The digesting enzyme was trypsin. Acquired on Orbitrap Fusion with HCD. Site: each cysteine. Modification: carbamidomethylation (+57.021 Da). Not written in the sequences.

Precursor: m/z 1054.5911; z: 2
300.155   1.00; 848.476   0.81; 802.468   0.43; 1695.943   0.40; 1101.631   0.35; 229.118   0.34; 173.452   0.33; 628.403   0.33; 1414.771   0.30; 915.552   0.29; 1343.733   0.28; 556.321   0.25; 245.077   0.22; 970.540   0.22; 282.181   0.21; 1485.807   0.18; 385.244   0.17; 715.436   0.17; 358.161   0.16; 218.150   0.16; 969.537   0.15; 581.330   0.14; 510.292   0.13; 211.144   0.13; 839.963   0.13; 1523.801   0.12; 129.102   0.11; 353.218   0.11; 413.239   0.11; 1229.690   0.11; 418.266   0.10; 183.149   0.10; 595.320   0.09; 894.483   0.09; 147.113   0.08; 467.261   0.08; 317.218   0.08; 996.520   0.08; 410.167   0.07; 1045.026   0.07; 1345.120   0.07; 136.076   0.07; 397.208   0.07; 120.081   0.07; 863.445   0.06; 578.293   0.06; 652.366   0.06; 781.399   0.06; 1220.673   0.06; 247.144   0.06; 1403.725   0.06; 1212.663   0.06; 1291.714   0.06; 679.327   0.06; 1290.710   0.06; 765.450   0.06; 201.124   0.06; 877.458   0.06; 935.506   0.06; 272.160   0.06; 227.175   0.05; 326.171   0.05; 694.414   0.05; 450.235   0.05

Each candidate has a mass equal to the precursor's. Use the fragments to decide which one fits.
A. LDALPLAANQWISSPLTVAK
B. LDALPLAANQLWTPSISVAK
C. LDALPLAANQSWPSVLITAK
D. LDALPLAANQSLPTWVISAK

Candidate A. Matched b and y fragment ions: 21 for A, 17 for B, 15 for C and 16 for D.

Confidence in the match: 0.99
Annotated peaks:
  147.113 y1
  218.150 y2
  317.218 y3
  418.266 y4
  628.403 y6
  715.436 y7
  802.468 y8
  915.552 y9
  1101.631 y10
  1229.690 y11
  1343.733 y12
  1414.771 y13
  1485.807 y14
  1695.943 y16
  848.476 y16++
  229.118 b2
  300.155 b3
  413.239 b4
  510.292 b5
  694.414 b7
  765.450 b8
  129.102 y1-H2O
  1212.663 y11-NH3
  839.963 y16-NH3++
  201.124 a2
  272.160 a3
  385.244 a4
  183.149 internal LP-CO
  211.144 internal LP
  282.181 internal ALP
  353.218 internal PLAA
  397.208 internal DALP
  467.261 internal PLAAN
  595.320 internal PLAANQ